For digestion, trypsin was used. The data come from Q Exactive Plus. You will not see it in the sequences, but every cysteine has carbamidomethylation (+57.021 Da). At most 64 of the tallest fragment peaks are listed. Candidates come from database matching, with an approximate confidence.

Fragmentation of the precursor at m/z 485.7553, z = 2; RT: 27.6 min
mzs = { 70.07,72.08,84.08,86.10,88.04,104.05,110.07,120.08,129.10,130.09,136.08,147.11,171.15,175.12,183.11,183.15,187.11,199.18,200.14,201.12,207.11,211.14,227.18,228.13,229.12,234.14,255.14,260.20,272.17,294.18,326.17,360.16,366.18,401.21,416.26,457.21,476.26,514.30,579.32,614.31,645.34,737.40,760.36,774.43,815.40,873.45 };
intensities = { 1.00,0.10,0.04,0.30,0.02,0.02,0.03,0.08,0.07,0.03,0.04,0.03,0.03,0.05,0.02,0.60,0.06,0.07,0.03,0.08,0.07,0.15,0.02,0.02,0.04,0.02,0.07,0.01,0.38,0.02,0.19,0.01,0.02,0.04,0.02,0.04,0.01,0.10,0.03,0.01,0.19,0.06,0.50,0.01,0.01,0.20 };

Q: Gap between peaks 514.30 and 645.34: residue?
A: Delta = 131.04; match: methionine (M) (residue mass 131.04).

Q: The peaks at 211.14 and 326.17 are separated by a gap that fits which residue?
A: Between the peaks lies a gap of 115.03, matching aspartate (D), for which the residue mass is 115.03.

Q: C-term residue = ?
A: It is arginine (R).

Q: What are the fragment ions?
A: 175.12 = y(1) +R, 272.17 = y(2) +P, 401.21 = y(3) +E, 514.30 = y(4) +I, 645.34 = y(5) +M, 760.36 = y(6) +D, 873.45 = y(7) +L, 211.14 = b(2) +PL, 326.17 = b(3) +D, 457.21 = b(4) +M, 255.14 = y(2)-NH3, 183.15 = a(2), 201.12 = LD-CO internal, 229.12 = LD internal, 360.16 = LDM internal, 70.07 = P immonium, 86.10 = L/I immonium, 88.04 = D immonium, 104.05 = M immonium

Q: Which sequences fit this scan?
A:
* PLDMIEPR: 99%

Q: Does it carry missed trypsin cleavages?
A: The peptide contains none.

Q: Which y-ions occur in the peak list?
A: y1, y2, y3, y4, y5, y6 and y7.

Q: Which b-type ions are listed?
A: b2, b3 and b4.